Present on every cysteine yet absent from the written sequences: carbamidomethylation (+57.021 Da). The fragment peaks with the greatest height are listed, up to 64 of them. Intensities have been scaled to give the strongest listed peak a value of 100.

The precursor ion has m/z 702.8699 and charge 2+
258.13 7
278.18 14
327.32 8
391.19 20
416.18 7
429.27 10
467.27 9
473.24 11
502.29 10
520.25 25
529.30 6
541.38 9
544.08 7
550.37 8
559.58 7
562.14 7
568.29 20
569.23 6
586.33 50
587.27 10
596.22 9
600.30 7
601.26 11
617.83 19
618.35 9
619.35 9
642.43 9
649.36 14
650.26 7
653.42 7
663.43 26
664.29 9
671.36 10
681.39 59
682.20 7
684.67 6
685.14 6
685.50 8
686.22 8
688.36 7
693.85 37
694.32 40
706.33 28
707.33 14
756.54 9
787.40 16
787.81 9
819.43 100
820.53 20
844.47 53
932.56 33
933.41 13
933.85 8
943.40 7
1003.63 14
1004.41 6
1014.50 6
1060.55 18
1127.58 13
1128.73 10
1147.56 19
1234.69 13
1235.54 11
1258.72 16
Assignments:
mz,ion
278.18,y2
391.19,y3
520.25,y4
649.36,y5
706.33,y6
819.43,y7
932.56,y8
1003.63,y9
1060.55,y10
1147.56,y11
1234.69,y12
617.83,y12²⁺
653.42,y13²⁺
258.13,b3
473.24,b6
586.33,b7
756.54,b9
1014.50,b11
1127.58,b12
1258.72,b13
688.36,y6-H2O
327.32,b4-H2O
568.29,b7-H2O
681.39,b8-H2O
502.29,y4-H2O or y9²⁺
694.32,p-H2O²⁺
569.23,b7-H2O 13C
587.27,b7 13C
650.26,y5 13C
682.20,b8-H2O 13C
707.33,y6 13C
820.53,y7 13C
933.41,y8 13C
1128.73,b12 13C
1235.54,y12 13C
Leading candidate: VASSGAILGEELMK, 99%
Formula: C60H105N15O21S
Matched intensity: 67%
Bonds covered: 13 of 13
From protein: Ornithine aminotransferase (AB1Y20_020943, A0AB34JKV2)
Location: 389-402
Species: Prymnesium parvum
Measured neutral mass: 1403.725 Da

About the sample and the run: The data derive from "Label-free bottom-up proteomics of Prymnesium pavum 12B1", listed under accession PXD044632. Species sampled: Prymnesium parvum. Bottom-up label-free proteomics of the haptophyte alga Prymnesium parvum strain 12B1, aimed at finding tryptic peptides that confirm expression of the putative giant PKZILLA polyketide synthase proteins. One cell pellet was digested and injected three times as technical replicates. Experimental condition: strain: 12B1; material: lyophilized cell pellet; extract: tryptic peptides (urea/SDS lysate). Proteins were subjected to digestion with trypsin. Precursors were fragmented using CID; instrument: Orbitrap Fusion. MS2 resolution: low (0.5 m/z tolerance).